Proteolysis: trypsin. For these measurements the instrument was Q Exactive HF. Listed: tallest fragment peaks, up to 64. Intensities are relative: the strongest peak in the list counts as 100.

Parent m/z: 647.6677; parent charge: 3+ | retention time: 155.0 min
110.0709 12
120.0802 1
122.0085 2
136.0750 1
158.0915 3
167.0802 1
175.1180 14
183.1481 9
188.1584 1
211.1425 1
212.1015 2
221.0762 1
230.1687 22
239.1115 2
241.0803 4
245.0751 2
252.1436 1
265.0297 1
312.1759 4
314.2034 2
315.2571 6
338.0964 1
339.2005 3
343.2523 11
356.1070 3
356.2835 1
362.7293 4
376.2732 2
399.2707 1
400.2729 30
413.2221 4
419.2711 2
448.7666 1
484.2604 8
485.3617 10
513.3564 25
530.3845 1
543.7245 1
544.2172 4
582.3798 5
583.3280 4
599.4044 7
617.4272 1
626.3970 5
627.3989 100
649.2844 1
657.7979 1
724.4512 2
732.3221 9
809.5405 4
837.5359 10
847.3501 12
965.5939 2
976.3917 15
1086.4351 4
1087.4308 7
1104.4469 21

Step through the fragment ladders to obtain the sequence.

Since the precursor at m/z 647.6677 has charge 3+, its neutral mass is 1939.981 Da.

Reading the y ions from the C-terminus, with water plus a proton (19.018) as the start:
y1 175.1180: +156.1002 = R
y2 312.1759: +137.0579 = H
y3 413.2221: +101.0462 = T
y4 484.2604: +71.0383 = A
y5 583.3280: +99.0676 = V
y6 732.3221: +148.9941 = C(+45.99)
y7 847.3501: +115.0280 = D
y8 976.3917: +129.0416 = E
y9 1104.4469: +128.0552 = Q
Interval from the last y ion to the full peptide (MH+): 836.54 = residues not identified by this step

For the b series, read from the N-terminus and start from a proton (1.007):
b1 343.2523: +342.2450 = L/I with the terminal +229.16
b2 400.2729: +57.0206 = G
b3 513.3564: +113.0835 = L/I
b4 627.3989: +114.0425 = N
b5 724.4512: +97.0523 = P
b6 837.5359: +113.0847 = L/I
b7 965.5939: +128.0580 = Q

The assignment is (tmt)-LGLNPLQEDC(mmts)VATHR, and calculation gives its mass as 1939.981 Da. The masses do not tell L from I, so that choice is not read from the ladders.

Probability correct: 99%
Peak assignments:
110.0709,imm H
158.0915,y1-NH3
175.1180,y1
183.1481,int. PL-CO
211.1425,int. PL
212.1015,int. NP
230.1687,cleaved tag
239.1115,int. TH
245.0751,int. ED
265.0297,int. DC(mmts)
312.1759,y2
315.2571,a1
339.2005,int. PLQ
343.2523,b1
400.2729,b2
413.2221,y3
484.2604,y4
485.3617,a3
513.3564,b3
543.7245,y9-H2O(2+)
544.2172,y9-NH3(2+)
583.3280,y5
599.4044,a4
627.3989,b4
649.2844,y11-NH3(2+)
657.7979,y11(2+)
724.4512,b5
732.3221,y6
809.5405,a6
837.5359,b6
847.3501,y7
965.5939,b7
976.3917,y8
1086.4351,y9-H2O
1087.4308,y9-NH3
1104.4469,y9